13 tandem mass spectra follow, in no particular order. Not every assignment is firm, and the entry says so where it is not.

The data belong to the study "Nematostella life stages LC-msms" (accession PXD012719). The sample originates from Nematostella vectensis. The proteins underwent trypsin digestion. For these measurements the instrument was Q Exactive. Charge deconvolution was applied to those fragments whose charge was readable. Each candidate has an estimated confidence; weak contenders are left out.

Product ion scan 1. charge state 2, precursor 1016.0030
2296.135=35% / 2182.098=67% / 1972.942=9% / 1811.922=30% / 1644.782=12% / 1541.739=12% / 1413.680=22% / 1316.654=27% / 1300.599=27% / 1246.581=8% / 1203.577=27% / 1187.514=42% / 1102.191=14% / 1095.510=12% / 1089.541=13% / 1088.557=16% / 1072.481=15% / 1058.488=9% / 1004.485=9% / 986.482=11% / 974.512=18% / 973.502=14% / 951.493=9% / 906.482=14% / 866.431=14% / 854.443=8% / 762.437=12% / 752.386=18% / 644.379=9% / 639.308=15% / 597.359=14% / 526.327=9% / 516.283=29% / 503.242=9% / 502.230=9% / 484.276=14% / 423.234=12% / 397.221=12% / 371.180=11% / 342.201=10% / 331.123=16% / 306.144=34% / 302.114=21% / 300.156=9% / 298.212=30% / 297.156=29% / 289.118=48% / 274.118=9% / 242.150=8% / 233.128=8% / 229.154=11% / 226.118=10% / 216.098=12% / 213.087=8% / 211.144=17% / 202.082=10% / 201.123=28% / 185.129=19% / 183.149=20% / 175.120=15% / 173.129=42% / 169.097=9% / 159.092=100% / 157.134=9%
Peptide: TVWDWEQLNTNKPIWT
Estimated confidence: 0.90
Also possible: n/a
Bond coverage: 7 of 15; Protein: Histidine kinase/HSP90-like ATPase domain-containing protein (NEMVEDRAFT_v1g181671, A7RT97); Specificity: one end was not made by the enzyme; Residues the ladder does not order: T1-V2, W5-L8, N9-N11, P13-I14, W15-T16
Peak annotations:
immonium W 159.092
a_2+ 173.129
b_2+ 201.123
y_2+ 306.144
int PIW 397.221
b_4+ 502.230
y_4+ 516.283
y_5+ 644.379
b_14-H2O++ 854.443
y_8+ 973.502
b_8+ 1058.488
y_13+ 1644.782

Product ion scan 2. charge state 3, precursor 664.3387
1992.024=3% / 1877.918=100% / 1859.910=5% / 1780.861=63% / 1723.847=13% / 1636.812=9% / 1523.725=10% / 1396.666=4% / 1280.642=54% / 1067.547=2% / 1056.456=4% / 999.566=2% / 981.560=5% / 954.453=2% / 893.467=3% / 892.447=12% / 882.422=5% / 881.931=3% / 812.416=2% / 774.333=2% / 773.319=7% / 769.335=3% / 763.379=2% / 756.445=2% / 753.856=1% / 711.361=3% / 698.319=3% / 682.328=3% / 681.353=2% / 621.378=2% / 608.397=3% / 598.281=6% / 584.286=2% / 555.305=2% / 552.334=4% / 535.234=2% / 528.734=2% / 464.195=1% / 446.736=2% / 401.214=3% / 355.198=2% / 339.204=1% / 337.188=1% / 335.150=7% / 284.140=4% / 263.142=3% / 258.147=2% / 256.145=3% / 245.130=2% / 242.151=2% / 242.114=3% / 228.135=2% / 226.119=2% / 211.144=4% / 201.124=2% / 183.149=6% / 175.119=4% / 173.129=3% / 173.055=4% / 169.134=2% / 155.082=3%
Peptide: LPGSLQDIRELAYAEC(+57.02)R
Estimated confidence: 0.75
Also possible: n/a
Peak annotations:
int PG 155.082
int SL-CO 173.129
y_1+ 175.119
a_2+ 183.149
int SL 201.124
b_2+ 211.144
int PGS 242.114
int LQ 242.151
int GSL 258.147
y_2+ 335.150
b_4-H2O+ 337.188
b_4+ 355.198
y_3+ 464.195
y_4+ 535.234
b_10++ 555.305
y_9++ 584.286
int PGSLQD 598.281
b_7+ 711.361
y_12-NH3++ 753.856
y_6+ 769.335
y_15-H2O++ 881.931
y_7+ 882.422
y_10+ 1280.642
y_12+ 1523.725
y_13+ 1636.812
y_14+ 1723.847
y_15+ 1780.861
y_16-H2O+ 1859.910
y_16+ 1877.918

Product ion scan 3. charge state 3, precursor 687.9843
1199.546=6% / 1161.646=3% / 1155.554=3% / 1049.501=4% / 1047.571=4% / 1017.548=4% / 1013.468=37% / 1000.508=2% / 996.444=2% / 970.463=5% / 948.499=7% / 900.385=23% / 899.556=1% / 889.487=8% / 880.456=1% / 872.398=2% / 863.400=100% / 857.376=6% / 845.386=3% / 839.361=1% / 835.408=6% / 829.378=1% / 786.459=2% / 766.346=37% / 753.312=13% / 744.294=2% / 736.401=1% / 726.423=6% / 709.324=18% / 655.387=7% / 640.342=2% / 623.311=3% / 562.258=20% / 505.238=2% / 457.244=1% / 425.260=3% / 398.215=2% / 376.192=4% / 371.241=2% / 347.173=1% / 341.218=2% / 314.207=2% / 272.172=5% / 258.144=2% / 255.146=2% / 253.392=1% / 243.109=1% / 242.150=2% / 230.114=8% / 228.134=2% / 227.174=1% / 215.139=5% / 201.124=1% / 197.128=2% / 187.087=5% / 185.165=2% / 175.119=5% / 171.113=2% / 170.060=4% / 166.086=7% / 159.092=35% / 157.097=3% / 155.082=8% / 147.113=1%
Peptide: (+43.01)-LDNTEHFLWPGFGENSR
Estimated confidence: 0.90
Also possible: n/a
Bond coverage: 11 of 16; Protein: phosphoenolpyruvate carboxykinase (GTP) (NEMVEDRAFT_v1g166171, A7S417); Residues the ladder does not order: D2-H6, N15-S16
Peak annotations:
int PG 155.082
b_1+ 157.097
immonium W 159.092
y_1+ 175.119
y_3+ 376.192
int HFL 398.215
y_4+ 505.238
y_5+ 562.258
y_6+ 709.324
b_6+ 753.312
y_7+ 766.346
y_8-H2O+ 845.386
y_8+ 863.400
b_7+ 900.385
b_8-NH3+ 996.444
b_8+ 1013.468
b_9+ 1199.546

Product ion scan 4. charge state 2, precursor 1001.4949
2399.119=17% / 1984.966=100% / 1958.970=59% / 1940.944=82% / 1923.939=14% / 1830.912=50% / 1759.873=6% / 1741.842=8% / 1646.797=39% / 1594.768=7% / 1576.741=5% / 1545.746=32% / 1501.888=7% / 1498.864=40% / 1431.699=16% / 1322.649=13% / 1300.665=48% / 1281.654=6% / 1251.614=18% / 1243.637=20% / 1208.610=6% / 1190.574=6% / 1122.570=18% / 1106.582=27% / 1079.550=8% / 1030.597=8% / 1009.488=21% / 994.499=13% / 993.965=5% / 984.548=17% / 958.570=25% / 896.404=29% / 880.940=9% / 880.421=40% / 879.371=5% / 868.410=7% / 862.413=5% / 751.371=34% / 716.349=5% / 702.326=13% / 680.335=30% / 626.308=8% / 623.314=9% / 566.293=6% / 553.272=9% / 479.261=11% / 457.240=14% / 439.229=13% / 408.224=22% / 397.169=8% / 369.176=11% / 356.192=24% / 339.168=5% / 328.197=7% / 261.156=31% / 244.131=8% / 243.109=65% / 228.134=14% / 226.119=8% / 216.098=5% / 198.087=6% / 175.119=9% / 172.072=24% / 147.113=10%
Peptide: (+43.01)-QALTNMGHILEAGGSAFNK
Estimated confidence: 0.90
Also possible: n/a
Bond coverage: 18 of 18; Protein: 2-iminobutanoate/2-iminopropanoate deaminase (NEMVEDRAFT_v1g242360, A7S2C7); Residues the ladder does not order: none
Peak annotations:
y_1+ 147.113
b_1+ 172.072
int TN-H2O 198.087
int TN 216.098
b_2+ 243.109
y_2-NH3+ 244.131
y_2+ 261.156
a_3+ 328.197
b_3-NH3+ 339.168
b_3+ 356.192
y_3+ 408.224
b_4-H2O+ 439.229
b_4+ 457.240
y_4+ 479.261
b_5-H2O+ 553.272
y_5+ 566.293
y_6+ 623.314
b_11++ 626.308
y_7+ 680.335
b_6+ 702.326
y_14++ 716.349
y_8+ 751.371
y_9-H2O+ 862.413
a_8+ 868.410
b_8-NH3+ 879.371
y_9+ 880.421
b_8+ 896.404
b_9+ 1009.488
y_11+ 1106.582
b_10+ 1122.570
y_12+ 1243.637
b_11+ 1251.614
y_13+ 1300.665
b_12+ 1322.649
y_14+ 1431.699
y_15+ 1545.746
b_16-H2O+ 1576.741
b_16+ 1594.768
y_16+ 1646.797
b_17+ 1741.842
y_17+ 1759.873
y_18+ 1830.912

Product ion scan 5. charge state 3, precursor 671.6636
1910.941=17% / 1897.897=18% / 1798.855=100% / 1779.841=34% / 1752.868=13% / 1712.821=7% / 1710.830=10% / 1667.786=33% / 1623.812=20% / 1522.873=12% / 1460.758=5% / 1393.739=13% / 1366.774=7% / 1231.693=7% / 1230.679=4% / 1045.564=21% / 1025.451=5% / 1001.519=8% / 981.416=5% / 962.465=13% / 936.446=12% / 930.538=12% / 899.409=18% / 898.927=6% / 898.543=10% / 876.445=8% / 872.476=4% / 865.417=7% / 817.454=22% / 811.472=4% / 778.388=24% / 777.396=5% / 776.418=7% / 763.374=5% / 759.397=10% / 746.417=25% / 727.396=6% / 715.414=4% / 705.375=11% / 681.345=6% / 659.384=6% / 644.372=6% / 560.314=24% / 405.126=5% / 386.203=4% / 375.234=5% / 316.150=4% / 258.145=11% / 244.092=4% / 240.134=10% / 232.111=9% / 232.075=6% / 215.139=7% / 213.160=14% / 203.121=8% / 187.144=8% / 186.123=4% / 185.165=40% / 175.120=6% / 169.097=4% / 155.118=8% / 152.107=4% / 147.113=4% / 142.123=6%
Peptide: LTQ(+0.98)DEYMKEIDQLQQK at M+2
Estimated confidence: 0.90
Also possible: n/a
Bond coverage: 8 of 15; Residues the ladder does not order: D4-K8, Q12-Q15
Peak annotations:
y_1+ 147.113
a_2+ 187.144
b_2+ 215.139
y_2-NH3+ 258.145
y_3-NH3+ 386.203
y_5+ 644.372
y_6+ 759.397
y_7+ 872.476
y_14++ 898.927
y_8+ 1001.519
y_13+ 1667.786
y_14-NH3+ 1779.841
y_15+ 1897.897

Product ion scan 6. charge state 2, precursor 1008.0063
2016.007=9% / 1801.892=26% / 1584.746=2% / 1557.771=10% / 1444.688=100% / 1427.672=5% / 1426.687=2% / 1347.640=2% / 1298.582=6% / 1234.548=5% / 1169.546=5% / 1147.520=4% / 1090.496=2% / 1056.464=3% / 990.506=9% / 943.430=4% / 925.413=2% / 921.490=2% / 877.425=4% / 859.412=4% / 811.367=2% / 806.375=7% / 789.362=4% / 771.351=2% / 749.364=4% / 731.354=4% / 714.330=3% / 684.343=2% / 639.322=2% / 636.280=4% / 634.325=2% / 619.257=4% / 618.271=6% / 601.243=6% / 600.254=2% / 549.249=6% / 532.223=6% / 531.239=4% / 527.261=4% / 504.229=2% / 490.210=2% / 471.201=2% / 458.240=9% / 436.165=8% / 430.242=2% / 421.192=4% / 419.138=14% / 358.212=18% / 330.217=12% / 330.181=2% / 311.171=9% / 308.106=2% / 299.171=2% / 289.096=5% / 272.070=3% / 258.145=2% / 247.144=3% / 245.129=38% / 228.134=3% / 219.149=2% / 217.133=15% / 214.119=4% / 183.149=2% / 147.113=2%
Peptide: (+43.01)-AVPFIPISGFHGDNMLEK
Estimated confidence: 0.85
Also possible: n/a
Bond coverage: 12 of 17; Residues the ladder does not order: A1-V2, G12-D13, N14-E17
Peak annotations:
y_1+ 147.113
b_2+ 214.119
int PF-CO 217.133
int PF 245.129
y_2-H2O+ 258.145
b_3+ 311.171
int PFI 358.212
a_4+ 430.242
b_4+ 458.240
y_5+ 634.325
int PISGFH 639.322
y_13-NH3++ 714.330
y_7+ 806.375
y_8-H2O+ 925.413
y_8+ 943.430
y_9+ 1090.496
y_10+ 1147.520
y_11+ 1234.548
y_12+ 1347.640
y_13-H2O+ 1426.687
y_13-NH3+ 1427.672
y_13+ 1444.688
y_14+ 1557.771
y_16+ 1801.892

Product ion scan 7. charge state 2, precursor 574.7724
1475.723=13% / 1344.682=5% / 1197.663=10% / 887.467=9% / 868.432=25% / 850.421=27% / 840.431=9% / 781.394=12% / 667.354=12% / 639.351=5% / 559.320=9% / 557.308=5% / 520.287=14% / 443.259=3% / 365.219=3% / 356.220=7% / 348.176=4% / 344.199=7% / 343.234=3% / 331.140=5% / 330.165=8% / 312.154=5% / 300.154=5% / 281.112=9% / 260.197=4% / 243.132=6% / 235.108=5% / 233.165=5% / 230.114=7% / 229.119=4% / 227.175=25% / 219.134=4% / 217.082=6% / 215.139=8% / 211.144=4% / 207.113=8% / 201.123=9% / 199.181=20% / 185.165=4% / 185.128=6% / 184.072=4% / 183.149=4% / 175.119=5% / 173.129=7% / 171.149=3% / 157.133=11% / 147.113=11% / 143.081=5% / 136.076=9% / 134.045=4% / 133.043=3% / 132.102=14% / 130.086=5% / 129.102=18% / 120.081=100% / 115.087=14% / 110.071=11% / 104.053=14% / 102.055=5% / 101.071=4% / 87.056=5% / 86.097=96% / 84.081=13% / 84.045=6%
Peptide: RYTVFNSFD
Estimated confidence: 0.99
Also possible: n/a
Bond coverage: 5 of 8; Specificity: one end was not made by the enzyme; Residues the ladder does not order: R1-V4
Peak annotations:
immonium N 87.056
immonium F 120.081
y_1+ 134.045
immonium Y 136.076
y_2+ 281.112
b_4+ 520.287
b_5+ 667.354
b_6+ 781.394
a_7+ 840.431
b_7-H2O+ 850.421
b_7+ 868.432

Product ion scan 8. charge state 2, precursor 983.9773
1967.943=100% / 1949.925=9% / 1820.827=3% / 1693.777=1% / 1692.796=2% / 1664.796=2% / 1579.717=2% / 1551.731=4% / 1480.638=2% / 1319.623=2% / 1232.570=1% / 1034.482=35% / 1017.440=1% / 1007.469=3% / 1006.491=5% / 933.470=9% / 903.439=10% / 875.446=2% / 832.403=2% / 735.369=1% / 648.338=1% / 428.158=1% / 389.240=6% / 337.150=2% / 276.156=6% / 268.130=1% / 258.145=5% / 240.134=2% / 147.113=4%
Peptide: RFTGQAGNAMPTSC(+57.02)VLEK
Estimated confidence: 0.90
Also possible: n/a
Bond coverage: 8 of 17; Specificity: one end was not made by the enzyme; Residues the ladder does not order: R1-N8, P11-T12, C14-V15
Peak annotations:
y_1+ 147.113
y_2-H2O+ 258.145
y_2+ 276.156
y_3+ 389.240
y_5+ 648.338
y_6+ 735.369
b_8+ 832.403
a_9+ 875.446
b_9+ 903.439
y_8+ 933.470
a_10+ 1006.491
b_10+ 1034.482
b_12+ 1232.570
b_13+ 1319.623
b_17+ 1820.827

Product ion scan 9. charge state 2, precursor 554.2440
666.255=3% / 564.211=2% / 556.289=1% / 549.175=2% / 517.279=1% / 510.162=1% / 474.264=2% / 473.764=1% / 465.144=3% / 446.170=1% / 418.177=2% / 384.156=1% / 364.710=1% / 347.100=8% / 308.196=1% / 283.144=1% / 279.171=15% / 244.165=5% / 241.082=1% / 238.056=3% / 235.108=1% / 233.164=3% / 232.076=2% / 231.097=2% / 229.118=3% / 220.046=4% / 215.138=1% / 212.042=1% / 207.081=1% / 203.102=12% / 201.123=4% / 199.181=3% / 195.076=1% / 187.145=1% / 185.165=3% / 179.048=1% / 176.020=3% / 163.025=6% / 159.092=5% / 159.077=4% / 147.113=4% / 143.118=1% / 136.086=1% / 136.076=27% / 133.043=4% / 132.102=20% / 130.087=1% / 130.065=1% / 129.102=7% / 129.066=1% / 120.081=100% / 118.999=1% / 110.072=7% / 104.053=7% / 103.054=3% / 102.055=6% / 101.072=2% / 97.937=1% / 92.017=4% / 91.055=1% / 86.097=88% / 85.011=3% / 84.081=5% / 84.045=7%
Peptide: C(+57.02)ADVYGYFL
Estimated confidence: 0.30
Also possible: C(+57.02)ADVYGYFI [0.30]
Peak annotations (best match):
immonium L/I 86.097
immonium F 120.081
y_1+ 132.102
a_1+ 133.043
immonium Y 136.076
b_2+ 232.076
y_2+ 279.171
b_3+ 347.100
int YGY 384.156
a_4+ 418.177
b_4+ 446.170
b_6+ 666.255

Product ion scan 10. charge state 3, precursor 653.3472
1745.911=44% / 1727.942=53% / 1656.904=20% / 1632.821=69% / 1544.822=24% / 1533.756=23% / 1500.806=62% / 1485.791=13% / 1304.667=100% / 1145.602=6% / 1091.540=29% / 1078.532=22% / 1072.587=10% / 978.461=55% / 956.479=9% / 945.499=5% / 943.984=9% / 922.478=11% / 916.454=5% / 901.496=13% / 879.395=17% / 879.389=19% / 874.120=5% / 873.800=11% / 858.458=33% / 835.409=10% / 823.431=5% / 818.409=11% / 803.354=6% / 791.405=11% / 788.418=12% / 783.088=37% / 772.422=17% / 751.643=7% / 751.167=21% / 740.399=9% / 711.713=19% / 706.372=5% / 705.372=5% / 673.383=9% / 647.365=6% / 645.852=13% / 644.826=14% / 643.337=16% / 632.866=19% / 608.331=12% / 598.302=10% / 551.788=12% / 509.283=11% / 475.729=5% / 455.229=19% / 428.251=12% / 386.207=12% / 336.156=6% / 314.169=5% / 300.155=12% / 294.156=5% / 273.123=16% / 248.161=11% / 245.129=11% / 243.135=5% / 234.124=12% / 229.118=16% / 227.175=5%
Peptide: LPIVDMALFDFGKPHQK at M+2
Estimated confidence: 0.20
Also possible: LPIVDMALFDFGKPHQ(+0.98)K at M+1 [0.15]
Peak annotations (best match):
y_4+ 509.283
b_7+ 740.399
y_13+ 1533.756
b_14+ 1544.822
y_14+ 1632.821
y_15+ 1745.911

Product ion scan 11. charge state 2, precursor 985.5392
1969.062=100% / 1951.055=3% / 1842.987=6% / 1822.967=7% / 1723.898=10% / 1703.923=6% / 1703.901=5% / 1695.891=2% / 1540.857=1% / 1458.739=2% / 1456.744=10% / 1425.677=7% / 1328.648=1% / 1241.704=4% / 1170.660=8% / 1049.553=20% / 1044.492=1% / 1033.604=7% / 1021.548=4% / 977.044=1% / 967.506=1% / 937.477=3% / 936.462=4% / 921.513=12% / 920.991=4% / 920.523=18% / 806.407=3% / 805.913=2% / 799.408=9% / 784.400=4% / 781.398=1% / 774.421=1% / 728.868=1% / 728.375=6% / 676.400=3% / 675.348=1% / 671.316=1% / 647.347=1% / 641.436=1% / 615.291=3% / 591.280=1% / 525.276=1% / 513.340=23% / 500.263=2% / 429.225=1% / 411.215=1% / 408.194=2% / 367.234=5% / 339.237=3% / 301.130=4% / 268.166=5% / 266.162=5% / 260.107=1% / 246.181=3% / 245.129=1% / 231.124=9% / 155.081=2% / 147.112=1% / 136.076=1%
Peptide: KHYADLAHLPFYPGLVK at M+1
Estimated confidence: 0.99
Also possible: n/a
Bond coverage: 14 of 16; Protein: nucleoside-diphosphate kinase (NEMVEDRAFT_v1g115087, A7SE67); Residues the ladder does not order: P10-F11, P13-G14
Peak annotations:
immonium Y 136.076
y_1+ 147.112
int PG 155.081
int PF 245.129
y_2+ 246.181
b_2+ 266.162
int PGL 268.166
int HY 301.130
int PGLV 367.234
int PFY 408.194
b_3-H2O+ 411.215
b_3+ 429.225
b_4+ 500.263
y_5+ 513.340
b_9++ 525.276
b_5+ 615.291
b_11++ 647.347
int PFYPGL 675.348
y_6+ 676.400
b_6+ 728.375
b_12++ 728.868
b_7-H2O+ 781.398
b_7+ 799.408
b_14++ 805.913
b_14++ isotope 806.407
y_8+ 920.523
y_16++ 920.991
b_8+ 936.462
y_9+ 1033.604
b_9+ 1049.553
y_10+ 1170.660
y_11+ 1241.704
b_12+ 1456.744
y_14+ 1540.857
a_15+ 1695.891
y_15+ 1703.923
b_15+ 1723.898
b_16+ 1822.967
parent+ 1969.062

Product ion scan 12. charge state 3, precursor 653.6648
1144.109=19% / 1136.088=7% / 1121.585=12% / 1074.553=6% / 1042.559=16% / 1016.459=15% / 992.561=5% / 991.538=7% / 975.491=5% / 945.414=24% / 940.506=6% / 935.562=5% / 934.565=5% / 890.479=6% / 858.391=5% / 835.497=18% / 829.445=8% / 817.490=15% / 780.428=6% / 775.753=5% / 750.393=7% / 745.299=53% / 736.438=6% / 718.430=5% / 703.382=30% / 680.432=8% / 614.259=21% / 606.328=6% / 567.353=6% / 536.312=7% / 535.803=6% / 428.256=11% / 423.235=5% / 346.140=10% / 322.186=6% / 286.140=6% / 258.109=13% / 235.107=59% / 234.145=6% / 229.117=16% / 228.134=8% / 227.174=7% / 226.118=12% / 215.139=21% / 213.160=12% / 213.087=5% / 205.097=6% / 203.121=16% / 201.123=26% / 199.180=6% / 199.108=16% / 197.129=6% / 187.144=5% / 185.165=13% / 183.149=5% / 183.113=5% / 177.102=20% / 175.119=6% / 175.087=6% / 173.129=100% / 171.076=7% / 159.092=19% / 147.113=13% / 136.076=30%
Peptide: DFPDKILIASIMC(+57.02)GYSK at M+1
Estimated confidence: 0.99
Also possible: n/a
Bond coverage: 9 of 16; Protein: Dihydropyrimidine dehydrogenase [NADP(+)] (NEMVEDRAFT_v1g190441, A7SJG5); Residues the ladder does not order: D1-L7, C13-G14
Peak annotations:
immonium Y 136.076
y_1+ 147.113
y_3++ 199.108
y_2+ 234.145
a_2+ 235.107
int PDKIL 567.353
y_5+ 614.259
int PDKILI 680.432
y_6+ 745.299
b_7+ 829.445
y_7+ 858.391
y_8+ 945.414
y_9+ 1016.459

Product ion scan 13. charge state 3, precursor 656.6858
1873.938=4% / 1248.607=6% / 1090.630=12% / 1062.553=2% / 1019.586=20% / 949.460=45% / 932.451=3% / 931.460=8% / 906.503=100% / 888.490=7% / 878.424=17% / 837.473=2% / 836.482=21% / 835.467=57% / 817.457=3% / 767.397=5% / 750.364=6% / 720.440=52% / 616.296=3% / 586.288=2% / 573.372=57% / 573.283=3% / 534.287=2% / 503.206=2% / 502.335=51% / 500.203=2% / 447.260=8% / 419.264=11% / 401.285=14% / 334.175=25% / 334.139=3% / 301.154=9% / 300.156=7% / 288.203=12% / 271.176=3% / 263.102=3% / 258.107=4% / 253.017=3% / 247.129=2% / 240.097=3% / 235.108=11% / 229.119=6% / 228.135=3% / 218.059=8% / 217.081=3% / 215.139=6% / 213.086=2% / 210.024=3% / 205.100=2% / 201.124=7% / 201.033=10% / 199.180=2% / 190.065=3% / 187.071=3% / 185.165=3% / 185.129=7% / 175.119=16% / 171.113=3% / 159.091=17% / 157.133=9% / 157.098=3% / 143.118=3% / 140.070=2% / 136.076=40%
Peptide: LGYLSSEQALADFATLIR
Estimated confidence: 0.99
Also possible: n/a
Bond coverage: 15 of 17; Protein: Lysosomal Pro-X carboxypeptidase (NEMVEDRAFT_v1g120931, A7SJW1); Specificity: one end was not made by the enzyme; Residues the ladder does not order: L1-G2, S6-E7
Peak annotations:
immonium Y 136.076
a_2+ 143.118
int AL-CO 157.133
b_2+ 171.113
y_1+ 175.119
int AL 185.129
int AD 187.071
int LS 201.124
int TL 215.139
int SE 217.081
int DF-CO 235.108
int EQ-H2O 240.097
int EQ 258.107
int DF 263.102
y_2-NH3+ 271.176
y_2+ 288.203
int LAD 300.156
int ADF 334.139
b_3+ 334.175
y_3+ 401.285
a_4+ 419.264
b_4+ 447.260
y_4+ 502.335
b_5+ 534.287
y_5+ 573.372
y_6+ 720.440
b_7+ 750.364
y_7-H2O+ 817.457
y_7+ 835.467
b_8+ 878.424
y_8-H2O+ 888.490
y_8+ 906.503
b_9-H2O+ 931.460
b_9+ 949.460
y_9+ 1019.586
b_10+ 1062.553
y_10+ 1090.630
b_12+ 1248.607